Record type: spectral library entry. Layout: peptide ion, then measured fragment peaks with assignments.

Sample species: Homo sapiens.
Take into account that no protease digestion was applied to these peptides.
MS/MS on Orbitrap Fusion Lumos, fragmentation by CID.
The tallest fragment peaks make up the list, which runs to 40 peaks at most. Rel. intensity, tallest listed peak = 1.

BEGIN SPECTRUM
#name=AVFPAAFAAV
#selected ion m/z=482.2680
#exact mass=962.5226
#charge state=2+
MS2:
'151.07' '0.077'
'151.08' '0.524'
'151.09' '0.663'
'151.10' '0.092'
'151.12' '0.073'
'154.12' '0.193'
'171.15' '0.425'
'178.26' '0.862'
'184.07' '0.090'
'209.11' '0.093'
'231.12' '0.080'
'253.13' '0.100'
'260.16' '0.072' [y3+]
'277.22' '0.481'
'294.24' '0.908'
'318.18' '0.082' [b3+]
'341.20' '0.084'
'361.19' '0.083' [internal AAFA]
'382.31' '0.083'
'396.32' '0.093'
'407.23' '0.903' [y4+]
'423.73' '0.192'
'436.12' '0.238'
'446.32' '0.190'
'454.13' '0.070'
'464.03' '0.070'
'464.11' '0.413'
'464.20' '0.742'
'464.23' '0.189'
'464.33' '0.563'
'464.38' '0.726'
'465.17' '0.232'
'506.30' '0.076'
'538.65' '0.073'
'550.60' '0.070'
'557.31' '1.000' [b6+]
'571.29' '0.227'
'646.35' '0.172' [y7+]
'775.41' '0.088' [b8+]
'846.45' '0.192' [b9+]
END SPECTRUM
Est. probability: 99%

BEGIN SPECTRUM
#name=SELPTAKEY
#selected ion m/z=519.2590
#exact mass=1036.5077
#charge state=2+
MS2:
'157.13' '0.029'
'165.05' '0.032'
'182.08' '0.111' [y1+]
'185.13' '0.026'
'189.09' '0.073' [a2+]
'217.08' '0.301' [b2+]
'281.05' '0.169'
'283.13' '0.089'
'293.11' '0.043' [y2-H2O+]
'299.06' '0.158'
'330.17' '0.256' [b3+]
'353.19' '0.041'
'354.68' '0.050' [y6++]
'386.20' '0.027'
'411.22' '0.157' [y7++]
'415.04' '0.033'
'419.23' '0.050'
'419.74' '0.037'
'427.22' '0.039' [b4+]
'428.75' '0.055'
'439.22' '0.035' [y3+]
'487.24' '0.048'
'491.73' '0.029'
'496.26' '0.032'
'501.33' '0.028'
'503.11' '0.119'
'599.30' '0.052' [b6+]
'611.30' '0.027' [y5+]
'652.37' '0.029'
'683.45' '0.068'
'690.35' '0.037' [y6-H2O+]
'708.36' '1.000' [y6+]
'739.40' '0.045'
'755.44' '0.135'
'796.53' '0.028'
'821.44' '0.227' [y7+]
'835.43' '0.053'
'853.44' '0.214'
'856.49' '0.195'
'857.44' '0.030'
END SPECTRUM
Est. probability: 99%